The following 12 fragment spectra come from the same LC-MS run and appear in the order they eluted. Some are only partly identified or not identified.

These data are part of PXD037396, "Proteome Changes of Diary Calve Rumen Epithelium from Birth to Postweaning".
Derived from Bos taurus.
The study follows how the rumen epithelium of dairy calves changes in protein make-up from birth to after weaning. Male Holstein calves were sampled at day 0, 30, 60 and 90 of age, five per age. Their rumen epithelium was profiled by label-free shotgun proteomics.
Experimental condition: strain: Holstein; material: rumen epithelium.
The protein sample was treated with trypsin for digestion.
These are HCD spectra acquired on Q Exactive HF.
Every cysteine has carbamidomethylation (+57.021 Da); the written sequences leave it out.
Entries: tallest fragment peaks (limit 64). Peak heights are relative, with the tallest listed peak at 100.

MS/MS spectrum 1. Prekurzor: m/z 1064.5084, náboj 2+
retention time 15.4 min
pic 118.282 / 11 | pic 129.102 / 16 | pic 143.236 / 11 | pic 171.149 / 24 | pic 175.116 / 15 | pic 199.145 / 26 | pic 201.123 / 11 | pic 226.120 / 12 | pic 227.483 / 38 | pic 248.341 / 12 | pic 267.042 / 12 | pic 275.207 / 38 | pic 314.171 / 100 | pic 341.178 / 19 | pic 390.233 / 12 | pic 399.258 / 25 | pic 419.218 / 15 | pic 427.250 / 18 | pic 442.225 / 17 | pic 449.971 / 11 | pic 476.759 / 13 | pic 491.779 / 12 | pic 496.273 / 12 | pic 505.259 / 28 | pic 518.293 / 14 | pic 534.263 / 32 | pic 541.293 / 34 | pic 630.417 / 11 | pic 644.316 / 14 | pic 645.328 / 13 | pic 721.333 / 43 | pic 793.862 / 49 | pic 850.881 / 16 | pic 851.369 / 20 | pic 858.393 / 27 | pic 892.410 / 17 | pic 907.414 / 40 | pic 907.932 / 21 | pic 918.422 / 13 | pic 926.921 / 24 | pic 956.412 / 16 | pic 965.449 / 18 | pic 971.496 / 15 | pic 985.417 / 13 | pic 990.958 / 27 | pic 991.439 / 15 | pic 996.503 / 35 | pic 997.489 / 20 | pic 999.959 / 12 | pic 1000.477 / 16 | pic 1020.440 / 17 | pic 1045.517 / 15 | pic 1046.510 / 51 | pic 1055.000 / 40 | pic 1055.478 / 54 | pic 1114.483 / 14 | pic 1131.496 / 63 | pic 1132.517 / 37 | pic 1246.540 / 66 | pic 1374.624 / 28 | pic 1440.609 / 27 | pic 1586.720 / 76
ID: VVDLNPDKN(+0.98)CIHTDDDKK isolated at M+1 0.90
Measured neutral mass: 2127.002 Da (M+1 peak)
Order not fixed by the main ion series: P6-D7, T13-D14
Marked peaks:
275.207 → y2
390.233 → y3
505.259 → y4
721.333 → y6
858.393 → y7
971.496 → y8
1131.496 → y9
1246.540 → y10
1374.624 → y11
1586.720 → y13
793.862 → y13^2
850.881 → y14^2
907.414 → y15^2
199.145 → b2
314.171 → b3
427.250 → b4
541.293 → b5
996.503 → b9
926.921 → b16^2
990.958 → b17^2
129.102 → y1-H2O
1114.483 → y9-NH3
956.412 → y16-NH3^2
171.149 → a2
399.258 → a4
1055.000 → precursor-H2O^2
1055.478 → precursor-NH3^2

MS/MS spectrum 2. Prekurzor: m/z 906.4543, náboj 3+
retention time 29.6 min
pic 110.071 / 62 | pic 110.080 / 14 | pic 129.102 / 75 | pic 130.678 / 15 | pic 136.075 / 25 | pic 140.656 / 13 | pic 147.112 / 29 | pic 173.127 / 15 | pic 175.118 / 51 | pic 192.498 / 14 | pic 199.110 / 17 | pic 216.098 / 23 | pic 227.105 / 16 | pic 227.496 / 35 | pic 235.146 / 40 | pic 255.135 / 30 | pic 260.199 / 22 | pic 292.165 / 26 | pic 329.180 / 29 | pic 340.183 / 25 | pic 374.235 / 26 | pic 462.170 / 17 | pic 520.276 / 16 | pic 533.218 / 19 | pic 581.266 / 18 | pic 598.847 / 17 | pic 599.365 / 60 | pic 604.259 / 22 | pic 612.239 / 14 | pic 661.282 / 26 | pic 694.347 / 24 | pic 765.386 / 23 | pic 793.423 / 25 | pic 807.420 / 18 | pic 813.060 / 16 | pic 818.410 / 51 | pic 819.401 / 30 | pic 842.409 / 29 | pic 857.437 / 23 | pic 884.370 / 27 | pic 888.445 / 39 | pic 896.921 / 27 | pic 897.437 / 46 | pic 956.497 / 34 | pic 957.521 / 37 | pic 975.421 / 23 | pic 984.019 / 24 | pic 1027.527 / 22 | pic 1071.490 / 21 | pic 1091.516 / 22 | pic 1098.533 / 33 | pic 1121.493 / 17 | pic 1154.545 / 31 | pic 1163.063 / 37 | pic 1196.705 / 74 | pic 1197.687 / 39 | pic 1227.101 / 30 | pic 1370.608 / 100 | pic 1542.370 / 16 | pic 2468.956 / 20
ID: VYKEDDTATEETHPVSWKPEIIK isolated at M+2 0.90
Measured neutral mass: 2716.341 Da (M+2 peak)
Order not fixed by the main ion series: V1-Y2, D5-H13, P14-K18, P19-I21
Marked peaks:
147.112 → y1
260.199 → y2
599.365 → y5
1196.705 → y10
598.847 → y10^2
1098.533 → y19^2
1163.063 → y20^2
1227.101 → y21^2
818.410 → y21^3
520.276 → b4
129.102 → y1-H2O
1154.545 → y20-NH3^2
235.146 → a2
340.183 → int PEI
110.071 → H immonium
136.075 → Y immonium

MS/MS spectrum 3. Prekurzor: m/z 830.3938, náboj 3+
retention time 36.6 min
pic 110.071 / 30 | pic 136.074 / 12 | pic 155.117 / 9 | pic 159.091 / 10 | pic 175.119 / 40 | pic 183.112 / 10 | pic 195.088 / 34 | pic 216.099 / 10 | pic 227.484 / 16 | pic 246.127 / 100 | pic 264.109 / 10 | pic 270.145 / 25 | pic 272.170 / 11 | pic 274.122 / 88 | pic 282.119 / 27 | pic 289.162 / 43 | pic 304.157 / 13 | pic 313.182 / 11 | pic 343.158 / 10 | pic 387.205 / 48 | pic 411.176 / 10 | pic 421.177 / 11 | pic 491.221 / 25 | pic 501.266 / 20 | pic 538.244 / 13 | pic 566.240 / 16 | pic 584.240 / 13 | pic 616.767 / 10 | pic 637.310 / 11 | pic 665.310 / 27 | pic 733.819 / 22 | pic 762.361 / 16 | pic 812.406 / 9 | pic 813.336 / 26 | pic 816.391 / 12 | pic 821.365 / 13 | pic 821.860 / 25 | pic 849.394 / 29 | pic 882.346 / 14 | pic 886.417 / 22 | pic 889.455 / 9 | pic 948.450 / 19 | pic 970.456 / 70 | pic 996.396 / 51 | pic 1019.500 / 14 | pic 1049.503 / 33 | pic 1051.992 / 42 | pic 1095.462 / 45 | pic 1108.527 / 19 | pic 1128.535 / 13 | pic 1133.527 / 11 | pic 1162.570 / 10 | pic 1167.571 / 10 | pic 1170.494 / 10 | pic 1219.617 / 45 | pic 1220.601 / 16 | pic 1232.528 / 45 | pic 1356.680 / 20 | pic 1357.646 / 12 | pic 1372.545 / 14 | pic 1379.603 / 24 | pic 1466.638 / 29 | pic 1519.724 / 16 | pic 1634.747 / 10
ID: CLIYPAHDYHGLTVSTVEEER 0.99
Measured neutral mass: 2488.160 Da
Order not fixed by the main ion series: C1-L2, Y4-A6, G11-L12, T16-E19
Marked peaks:
175.119 → y1
304.157 → y2
762.361 → y6
849.394 → y7
948.450 → y8
1049.503 → y9
1219.617 → y11
1356.680 → y12
1519.724 → y13
1634.747 → y14
886.417 → y15^2
1051.992 → y18^2
1108.527 → y19^2
274.122 → b2
387.205 → b3
970.456 → b8
1133.527 → b9
246.127 → a2
195.088 → int HG
110.071 → H immonium
136.074 → Y immonium

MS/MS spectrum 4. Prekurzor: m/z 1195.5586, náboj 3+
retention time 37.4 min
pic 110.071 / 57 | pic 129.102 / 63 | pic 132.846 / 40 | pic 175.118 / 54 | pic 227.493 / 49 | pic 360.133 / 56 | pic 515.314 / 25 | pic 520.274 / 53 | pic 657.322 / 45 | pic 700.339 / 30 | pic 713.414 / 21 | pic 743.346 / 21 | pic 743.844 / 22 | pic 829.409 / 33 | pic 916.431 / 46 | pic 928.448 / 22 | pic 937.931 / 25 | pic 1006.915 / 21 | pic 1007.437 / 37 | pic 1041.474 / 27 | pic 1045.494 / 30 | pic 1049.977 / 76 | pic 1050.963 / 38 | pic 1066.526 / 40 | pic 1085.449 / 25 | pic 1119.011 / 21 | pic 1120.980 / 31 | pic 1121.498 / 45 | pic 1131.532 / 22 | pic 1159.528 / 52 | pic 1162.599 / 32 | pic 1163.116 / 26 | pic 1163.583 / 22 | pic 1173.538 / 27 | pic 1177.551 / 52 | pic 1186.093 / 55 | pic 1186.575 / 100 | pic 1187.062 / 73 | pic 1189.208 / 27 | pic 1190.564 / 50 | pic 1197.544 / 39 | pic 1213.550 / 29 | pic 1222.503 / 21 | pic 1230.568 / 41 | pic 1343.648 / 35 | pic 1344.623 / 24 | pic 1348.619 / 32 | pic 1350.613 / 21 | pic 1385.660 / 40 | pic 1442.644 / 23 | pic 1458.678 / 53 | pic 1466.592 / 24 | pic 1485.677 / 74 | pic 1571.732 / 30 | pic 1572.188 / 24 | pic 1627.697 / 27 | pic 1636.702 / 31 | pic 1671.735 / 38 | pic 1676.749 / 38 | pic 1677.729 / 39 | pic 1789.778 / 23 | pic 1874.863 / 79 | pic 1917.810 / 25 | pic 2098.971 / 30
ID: KLAEEEDLFDSAHPEEGDLDLANESTAHAQSSK isolated at M+1 0.90
Measured neutral mass: 3583.654 Da (M+1 peak)
Order not fixed by the main ion series: K1-L2, A3-E6, D7-L8, F9-D10, S11-A12, P14-L19, T26-A27, A29-K33
Marked peaks:
520.274 → y5
657.322 → y6
829.409 → y8
916.431 → y9
1045.494 → y10
1159.528 → y11
1230.568 → y12
1343.648 → y13
1458.678 → y14
2098.971 → y20
1049.977 → y20^2
1197.544 → y23^2
1442.644 → y27^2
1671.735 → y31^2
700.339 → b6
928.448 → b8
1190.564 → b10
1348.619 → b12
1485.677 → b13
743.346 → b13^2
1120.980 → b20^2
1177.551 → b21^2
129.102 → y1-H2O
1213.550 → y12-NH3
1041.474 → y20-NH3^2
1627.697 → y30-NH3^2
1173.538 → b10-NH3
1189.208 → precursor-H2O^3
110.071 → H immonium
743.844 → b13^2 M+1

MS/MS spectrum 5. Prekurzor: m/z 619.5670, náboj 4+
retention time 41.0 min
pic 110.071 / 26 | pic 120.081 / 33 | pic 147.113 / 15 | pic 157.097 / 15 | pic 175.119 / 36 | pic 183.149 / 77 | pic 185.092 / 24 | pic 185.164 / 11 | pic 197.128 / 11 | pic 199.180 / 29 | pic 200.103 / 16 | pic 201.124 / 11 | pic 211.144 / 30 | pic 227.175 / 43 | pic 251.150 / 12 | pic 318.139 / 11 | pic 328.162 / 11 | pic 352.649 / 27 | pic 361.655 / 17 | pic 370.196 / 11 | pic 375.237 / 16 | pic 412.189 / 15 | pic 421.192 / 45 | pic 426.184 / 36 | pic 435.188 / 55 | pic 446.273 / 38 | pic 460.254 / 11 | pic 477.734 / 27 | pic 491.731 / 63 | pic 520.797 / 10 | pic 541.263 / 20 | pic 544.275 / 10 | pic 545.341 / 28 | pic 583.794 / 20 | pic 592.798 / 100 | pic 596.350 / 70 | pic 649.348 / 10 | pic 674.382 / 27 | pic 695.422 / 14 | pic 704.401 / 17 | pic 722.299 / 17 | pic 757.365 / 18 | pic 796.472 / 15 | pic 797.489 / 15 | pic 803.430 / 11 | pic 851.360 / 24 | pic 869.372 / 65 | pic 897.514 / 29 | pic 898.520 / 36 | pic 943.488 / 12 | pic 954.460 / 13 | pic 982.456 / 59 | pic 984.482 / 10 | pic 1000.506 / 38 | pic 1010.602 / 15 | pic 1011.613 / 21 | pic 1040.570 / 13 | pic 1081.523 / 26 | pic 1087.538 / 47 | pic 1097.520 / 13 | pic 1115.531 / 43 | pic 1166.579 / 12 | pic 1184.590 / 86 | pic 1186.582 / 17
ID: unassigned
Measured neutral mass: 2474.239 Da

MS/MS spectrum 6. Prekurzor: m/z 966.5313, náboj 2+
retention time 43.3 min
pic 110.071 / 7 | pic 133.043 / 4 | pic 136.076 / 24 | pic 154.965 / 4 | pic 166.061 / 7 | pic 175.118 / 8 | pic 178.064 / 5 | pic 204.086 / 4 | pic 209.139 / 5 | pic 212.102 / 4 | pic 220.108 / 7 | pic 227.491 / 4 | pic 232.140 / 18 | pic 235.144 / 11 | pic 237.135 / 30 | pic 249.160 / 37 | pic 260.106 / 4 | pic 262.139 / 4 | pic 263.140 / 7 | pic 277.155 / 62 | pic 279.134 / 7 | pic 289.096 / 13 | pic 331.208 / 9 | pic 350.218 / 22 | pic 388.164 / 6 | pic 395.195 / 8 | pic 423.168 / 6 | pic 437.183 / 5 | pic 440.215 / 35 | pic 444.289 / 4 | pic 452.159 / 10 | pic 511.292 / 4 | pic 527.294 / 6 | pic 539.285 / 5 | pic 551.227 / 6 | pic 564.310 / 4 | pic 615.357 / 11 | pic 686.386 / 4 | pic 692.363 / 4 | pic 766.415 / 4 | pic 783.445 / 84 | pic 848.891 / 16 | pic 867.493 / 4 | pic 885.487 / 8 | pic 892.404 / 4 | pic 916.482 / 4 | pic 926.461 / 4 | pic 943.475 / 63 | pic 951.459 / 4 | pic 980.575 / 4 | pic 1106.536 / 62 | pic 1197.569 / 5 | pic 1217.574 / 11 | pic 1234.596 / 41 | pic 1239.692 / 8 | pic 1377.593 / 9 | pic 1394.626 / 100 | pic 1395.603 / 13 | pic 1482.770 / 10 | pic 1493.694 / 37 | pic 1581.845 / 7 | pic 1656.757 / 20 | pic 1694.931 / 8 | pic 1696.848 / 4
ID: VHLVDQGAMLLNISGHVK isolated at M+1 0.85; else another sequence or form 0.15
Measured neutral mass: 1931.048 Da (M+1 peak)
Order not fixed by the main ion series: G7-M9, L11-I13, S14-K18
Marked peaks:
527.294 → y5
867.493 → y8
980.575 → y9
1239.692 → y12
1482.770 → y14
1581.845 → y15
1694.931 → y16
916.482 → y17^2
237.135 → b2
350.218 → b3
564.310 → b5
692.363 → b6
951.459 → b9
766.415 → b15-NH3^2
209.139 → a2
110.071 → H immonium

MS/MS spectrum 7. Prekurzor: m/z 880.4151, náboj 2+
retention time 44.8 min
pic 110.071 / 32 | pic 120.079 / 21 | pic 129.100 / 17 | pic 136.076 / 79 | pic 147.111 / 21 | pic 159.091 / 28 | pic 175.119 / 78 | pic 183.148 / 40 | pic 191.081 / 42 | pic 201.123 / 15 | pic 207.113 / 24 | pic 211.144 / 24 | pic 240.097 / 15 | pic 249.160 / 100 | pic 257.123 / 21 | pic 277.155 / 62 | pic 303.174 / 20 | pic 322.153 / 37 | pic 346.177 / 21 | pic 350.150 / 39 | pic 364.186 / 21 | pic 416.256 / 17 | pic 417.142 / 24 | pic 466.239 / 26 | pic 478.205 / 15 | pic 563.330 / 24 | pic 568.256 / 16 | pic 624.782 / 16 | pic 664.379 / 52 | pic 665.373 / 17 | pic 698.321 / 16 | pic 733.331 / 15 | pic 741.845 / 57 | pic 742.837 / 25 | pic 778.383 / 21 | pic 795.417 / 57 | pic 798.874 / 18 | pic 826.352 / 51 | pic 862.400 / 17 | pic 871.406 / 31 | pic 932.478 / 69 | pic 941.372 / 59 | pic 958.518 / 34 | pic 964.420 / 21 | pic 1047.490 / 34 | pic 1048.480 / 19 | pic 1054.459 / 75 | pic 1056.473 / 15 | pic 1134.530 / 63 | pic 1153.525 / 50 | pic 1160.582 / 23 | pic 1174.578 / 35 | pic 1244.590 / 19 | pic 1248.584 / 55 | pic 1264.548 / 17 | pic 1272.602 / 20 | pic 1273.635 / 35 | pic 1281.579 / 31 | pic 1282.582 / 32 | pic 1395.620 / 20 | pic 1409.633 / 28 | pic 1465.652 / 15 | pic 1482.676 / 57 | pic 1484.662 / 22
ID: YLSFNSDHMTFLQR isolated at M+1 0.99
Measured neutral mass: 1758.816 Da (M+1 peak)
Order not fixed by the main ion series: Y1-L2
Marked peaks:
175.119 → y1
303.174 → y2
416.256 → y3
563.330 → y4
664.379 → y5
795.417 → y6
932.478 → y7
1047.490 → y8
1134.530 → y9
1248.584 → y10
624.782 → y10^2
1395.620 → y11
698.321 → y11^2
1482.676 → y12
741.845 → y12^2
277.155 → b2
364.186 → b3
964.420 → b8
778.383 → y6-NH3
1465.652 → y12-NH3
733.331 → y12-NH3^2
346.177 → b3-H2O
249.160 → a2
871.406 → precursor-NH3^2
201.123 → int LS
110.071 → H immonium
120.079 → F immonium
136.076 → Y immonium

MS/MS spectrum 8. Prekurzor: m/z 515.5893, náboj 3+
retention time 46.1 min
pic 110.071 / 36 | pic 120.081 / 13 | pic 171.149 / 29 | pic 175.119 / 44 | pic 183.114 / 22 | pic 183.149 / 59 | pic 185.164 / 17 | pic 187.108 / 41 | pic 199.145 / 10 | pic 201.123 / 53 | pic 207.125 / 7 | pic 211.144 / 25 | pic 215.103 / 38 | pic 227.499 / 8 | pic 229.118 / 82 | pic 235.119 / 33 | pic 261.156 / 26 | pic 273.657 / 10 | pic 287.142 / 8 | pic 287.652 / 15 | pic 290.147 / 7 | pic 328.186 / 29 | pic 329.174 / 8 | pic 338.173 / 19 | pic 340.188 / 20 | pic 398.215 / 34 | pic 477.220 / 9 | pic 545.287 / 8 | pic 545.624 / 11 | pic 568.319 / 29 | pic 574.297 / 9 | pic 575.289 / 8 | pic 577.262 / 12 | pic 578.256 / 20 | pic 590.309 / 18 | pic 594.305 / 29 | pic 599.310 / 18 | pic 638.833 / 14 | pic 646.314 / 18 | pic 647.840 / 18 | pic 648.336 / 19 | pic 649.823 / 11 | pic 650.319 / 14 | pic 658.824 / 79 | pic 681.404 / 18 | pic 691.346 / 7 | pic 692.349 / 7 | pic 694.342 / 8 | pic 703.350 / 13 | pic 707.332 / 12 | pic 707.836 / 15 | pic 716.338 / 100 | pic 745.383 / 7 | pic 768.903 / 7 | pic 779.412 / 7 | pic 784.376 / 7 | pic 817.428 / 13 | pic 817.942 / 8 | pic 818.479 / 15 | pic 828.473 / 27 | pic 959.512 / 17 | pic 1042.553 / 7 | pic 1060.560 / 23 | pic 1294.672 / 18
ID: no reliable match
Measured neutral mass: 1543.746 Da

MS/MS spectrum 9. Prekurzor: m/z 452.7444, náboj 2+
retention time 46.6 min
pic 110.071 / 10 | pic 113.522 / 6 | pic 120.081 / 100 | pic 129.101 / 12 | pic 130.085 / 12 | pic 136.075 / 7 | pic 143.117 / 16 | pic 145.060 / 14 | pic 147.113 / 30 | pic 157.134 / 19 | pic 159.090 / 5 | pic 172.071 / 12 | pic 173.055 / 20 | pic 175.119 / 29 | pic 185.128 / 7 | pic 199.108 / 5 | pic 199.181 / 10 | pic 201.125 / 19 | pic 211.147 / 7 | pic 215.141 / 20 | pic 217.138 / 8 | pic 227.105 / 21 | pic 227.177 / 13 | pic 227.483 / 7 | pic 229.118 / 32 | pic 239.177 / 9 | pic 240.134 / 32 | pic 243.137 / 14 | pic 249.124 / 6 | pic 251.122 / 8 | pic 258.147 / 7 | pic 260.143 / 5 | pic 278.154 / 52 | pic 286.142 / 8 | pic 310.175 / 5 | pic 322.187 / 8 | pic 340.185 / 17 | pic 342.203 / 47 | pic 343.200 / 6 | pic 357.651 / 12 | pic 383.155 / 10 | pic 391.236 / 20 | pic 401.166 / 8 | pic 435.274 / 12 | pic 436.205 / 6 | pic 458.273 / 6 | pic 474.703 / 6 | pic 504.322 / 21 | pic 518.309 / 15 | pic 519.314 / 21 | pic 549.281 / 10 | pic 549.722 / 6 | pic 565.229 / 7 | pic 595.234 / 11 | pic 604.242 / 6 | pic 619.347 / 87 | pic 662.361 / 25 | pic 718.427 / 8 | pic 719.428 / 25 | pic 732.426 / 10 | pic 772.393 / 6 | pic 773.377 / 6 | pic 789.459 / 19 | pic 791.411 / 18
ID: N(+0.98)GIDLLMK 0.99
Measured neutral mass: 903.474 Da
Order not fixed by the main ion series: none
Marked peaks:
147.113 → y1
278.154 → y2
391.236 → y3
504.322 → y4
619.347 → y5
310.175 → y5^2
732.426 → y6
789.459 → y7
173.055 → b2
286.142 → b3
401.166 → b4
129.101 → y1-H2O
130.085 → y1-NH3
260.143 → y2-H2O
383.155 → b4-H2O
145.060 → a2
258.147 → a3
342.203 → int IDL

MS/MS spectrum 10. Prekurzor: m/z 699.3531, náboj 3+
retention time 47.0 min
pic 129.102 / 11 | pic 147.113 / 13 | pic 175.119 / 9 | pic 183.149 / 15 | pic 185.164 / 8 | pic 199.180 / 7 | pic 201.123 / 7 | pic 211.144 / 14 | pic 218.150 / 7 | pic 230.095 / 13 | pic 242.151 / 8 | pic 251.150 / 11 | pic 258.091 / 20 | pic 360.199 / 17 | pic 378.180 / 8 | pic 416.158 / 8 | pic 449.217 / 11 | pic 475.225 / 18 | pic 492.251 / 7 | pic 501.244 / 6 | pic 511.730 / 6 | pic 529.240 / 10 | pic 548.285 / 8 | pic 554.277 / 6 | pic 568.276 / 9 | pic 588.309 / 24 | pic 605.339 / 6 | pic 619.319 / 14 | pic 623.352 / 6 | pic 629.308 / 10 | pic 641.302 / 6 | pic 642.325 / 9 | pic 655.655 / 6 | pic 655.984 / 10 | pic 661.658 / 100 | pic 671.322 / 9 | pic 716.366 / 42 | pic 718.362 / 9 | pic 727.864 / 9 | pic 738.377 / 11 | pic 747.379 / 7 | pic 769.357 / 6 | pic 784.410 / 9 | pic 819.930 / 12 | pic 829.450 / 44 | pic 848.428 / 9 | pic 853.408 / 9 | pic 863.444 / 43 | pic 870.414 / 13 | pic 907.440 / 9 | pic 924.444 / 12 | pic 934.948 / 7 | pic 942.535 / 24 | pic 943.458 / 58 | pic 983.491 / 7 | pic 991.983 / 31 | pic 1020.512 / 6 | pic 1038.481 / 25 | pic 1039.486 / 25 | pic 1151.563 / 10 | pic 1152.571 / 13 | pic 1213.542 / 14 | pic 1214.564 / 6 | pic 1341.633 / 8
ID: IPCSALLKDDITQAVACAK, carrying a sodium ion in place of a proton (+21.982 Da) at an undetermined site 0.90
Measured neutral mass: 2095.037 Da
Marked peaks:
147.113 → y1
218.150 → y2
378.180 → y3
449.217 → y4
548.285 → y5
619.319 → y6
747.379 → y7
848.428 → y8
1213.542 → y11
1341.633 → y12
671.322 → y12^2
727.864 → y13^2
784.410 → y14^2
819.930 → y15^2
863.444 → y16^2
943.458 → y17^2
629.308 → y17^3
991.983 → y18^2
661.658 → y18^3
211.144 → b2
529.240 → b5
642.325 → b6
568.276 → b10^2
129.102 → y1-H2O
201.123 → y2-NH3
934.948 → y17-NH3^2
183.149 → a2
242.151 → int AVA
416.158 → int PCSA

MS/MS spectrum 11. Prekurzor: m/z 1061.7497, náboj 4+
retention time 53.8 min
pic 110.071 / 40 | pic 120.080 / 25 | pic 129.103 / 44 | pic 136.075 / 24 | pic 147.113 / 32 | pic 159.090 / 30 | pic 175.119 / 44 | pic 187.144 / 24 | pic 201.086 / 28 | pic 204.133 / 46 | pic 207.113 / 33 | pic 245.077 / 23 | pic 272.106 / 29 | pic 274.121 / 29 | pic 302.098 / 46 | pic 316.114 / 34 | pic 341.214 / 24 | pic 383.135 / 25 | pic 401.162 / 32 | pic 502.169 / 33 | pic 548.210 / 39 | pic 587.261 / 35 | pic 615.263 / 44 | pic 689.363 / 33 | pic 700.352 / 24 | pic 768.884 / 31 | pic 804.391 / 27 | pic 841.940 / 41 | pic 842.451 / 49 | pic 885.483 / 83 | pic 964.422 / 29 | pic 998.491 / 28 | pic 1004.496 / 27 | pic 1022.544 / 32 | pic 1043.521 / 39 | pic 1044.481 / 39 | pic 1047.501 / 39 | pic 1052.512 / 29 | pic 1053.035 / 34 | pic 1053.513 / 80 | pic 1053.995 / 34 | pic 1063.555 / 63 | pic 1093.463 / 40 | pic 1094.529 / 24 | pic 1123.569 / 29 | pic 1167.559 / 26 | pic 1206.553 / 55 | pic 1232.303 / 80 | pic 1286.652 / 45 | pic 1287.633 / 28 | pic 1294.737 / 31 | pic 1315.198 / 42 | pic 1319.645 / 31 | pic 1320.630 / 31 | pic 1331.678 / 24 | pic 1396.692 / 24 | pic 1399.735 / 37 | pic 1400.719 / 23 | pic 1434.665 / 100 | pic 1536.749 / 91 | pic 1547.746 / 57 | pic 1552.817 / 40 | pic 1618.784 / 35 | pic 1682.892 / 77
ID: AEDEGIICVEGMAGGAVHIDYNCVPSVIYTHPEVAWVGK isolated at M+1 0.60; else AEDEGIICVEGMAGGAVHIDYN(+0.98)CVPSVIYTHPEVAWVGK 0.15; else another sequence or form 0.25
The 1 Da shift has two readings: isotope or deamidation.
Measured neutral mass: 4242.970 Da (M+1 peak)
Marked peaks (first sequence):
147.113 → y1
204.133 → y2
885.483 → y8
1022.544 → y9
1123.569 → y10
1286.652 → y11
1399.735 → y12
1682.892 → y15
841.940 → y15^2
1167.559 → y20^2
201.086 → b2
316.114 → b3
502.169 → b5
615.263 → b6
129.103 → y1-H2O
302.098 → int DEG
110.071 → H immonium
136.075 → Y immonium
159.090 → W immonium

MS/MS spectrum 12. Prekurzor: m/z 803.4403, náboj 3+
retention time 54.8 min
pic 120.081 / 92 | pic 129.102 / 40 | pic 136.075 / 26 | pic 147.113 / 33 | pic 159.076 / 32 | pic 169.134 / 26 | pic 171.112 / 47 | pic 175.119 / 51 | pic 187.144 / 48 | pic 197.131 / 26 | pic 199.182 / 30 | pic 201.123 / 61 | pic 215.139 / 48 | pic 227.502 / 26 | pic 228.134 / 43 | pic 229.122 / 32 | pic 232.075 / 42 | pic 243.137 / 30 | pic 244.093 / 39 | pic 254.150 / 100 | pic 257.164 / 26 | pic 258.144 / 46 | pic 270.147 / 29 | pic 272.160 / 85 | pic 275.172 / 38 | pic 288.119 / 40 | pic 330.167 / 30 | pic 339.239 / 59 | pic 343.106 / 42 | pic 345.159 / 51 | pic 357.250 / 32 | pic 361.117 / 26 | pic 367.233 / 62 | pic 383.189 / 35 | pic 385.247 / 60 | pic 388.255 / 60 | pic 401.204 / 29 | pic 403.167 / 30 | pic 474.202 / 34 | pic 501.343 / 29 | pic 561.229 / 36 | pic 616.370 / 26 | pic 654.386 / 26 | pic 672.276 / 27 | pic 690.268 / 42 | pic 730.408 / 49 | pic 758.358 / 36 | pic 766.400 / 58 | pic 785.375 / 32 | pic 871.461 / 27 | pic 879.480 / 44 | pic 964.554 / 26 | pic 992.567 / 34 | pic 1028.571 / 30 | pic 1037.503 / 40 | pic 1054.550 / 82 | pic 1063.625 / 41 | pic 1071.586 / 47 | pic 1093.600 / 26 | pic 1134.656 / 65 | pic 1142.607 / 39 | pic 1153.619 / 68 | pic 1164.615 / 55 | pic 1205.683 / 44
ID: IGTIISSLNENLVNN(-17.03)LNDILQK 0.35; else IGTIISSLNENLVN(-17.03)NLNDILQK 0.35; else another sequence or form 0.30
The peaks do not settle the modification site.
Measured neutral mass: 2407.299 Da
Marked peaks (first sequence):
147.113 → y1
275.172 → y2
388.255 → y3
501.343 → y4
616.370 → y5
730.408 → y6
1054.550 → y9
1153.619 → y10
171.112 → b2
272.160 → b3
385.247 → b4
1028.571 → b10
1142.607 → b11
129.102 → y1-H2O
258.144 → y2-NH3
254.150 → b3-H2O
367.233 → b4-H2O
654.386 → b7-H2O
357.250 → a4